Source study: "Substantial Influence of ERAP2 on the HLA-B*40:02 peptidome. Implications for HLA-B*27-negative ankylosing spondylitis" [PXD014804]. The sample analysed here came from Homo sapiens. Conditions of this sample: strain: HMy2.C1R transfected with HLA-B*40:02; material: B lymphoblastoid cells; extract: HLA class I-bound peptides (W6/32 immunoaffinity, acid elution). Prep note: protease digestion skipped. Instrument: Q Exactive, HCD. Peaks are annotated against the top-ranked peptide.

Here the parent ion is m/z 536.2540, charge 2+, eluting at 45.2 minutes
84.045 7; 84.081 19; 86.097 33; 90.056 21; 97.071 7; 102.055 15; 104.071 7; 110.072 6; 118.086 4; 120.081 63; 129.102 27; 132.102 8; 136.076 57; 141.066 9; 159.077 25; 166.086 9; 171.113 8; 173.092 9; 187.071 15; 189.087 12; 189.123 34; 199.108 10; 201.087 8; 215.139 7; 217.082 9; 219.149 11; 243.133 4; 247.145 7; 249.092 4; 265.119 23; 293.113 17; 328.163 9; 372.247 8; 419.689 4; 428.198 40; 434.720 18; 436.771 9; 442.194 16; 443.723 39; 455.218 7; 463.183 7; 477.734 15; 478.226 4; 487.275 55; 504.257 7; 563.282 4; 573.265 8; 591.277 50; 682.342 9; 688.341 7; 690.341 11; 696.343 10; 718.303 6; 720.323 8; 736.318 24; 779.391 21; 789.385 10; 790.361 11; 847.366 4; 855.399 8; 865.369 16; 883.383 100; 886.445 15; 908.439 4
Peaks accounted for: {"90.056": "y1 +A", "189.123": "y2 +V", "779.391": "y7", "908.439": "y8 +E", "293.113": "b2 +YE", "736.318": "b6", "883.383": "b7 +F", "442.194": "b7++", "171.113": "y2-H2O", "718.303": "b6-H2O", "865.369": "b7-H2O", "265.119": "a2", "463.183": "internal-EGEF", "84.045": "imm E-H2O", "84.081": "imm K-NH3", "102.055": "imm E", "120.081": "imm F", "136.076": "imm Y"}
Best match: YEKEGEFVA (confident, 98%)
Mods: none | Monoisotopic mass: 1070.4920 Da | Precursor mass error: +1.3 ppm | Share of listed intensity explained: 43% | Bond coverage: 5 of 8 | Protein: Proliferation-associated protein 2G4 (PA2G4, Q9UQ80) | Location: 309-317 | Organism: Homo sapiens | Precursor neutral mass: 1070.493 Da | Residues whose order the peaks leave open: K3-E6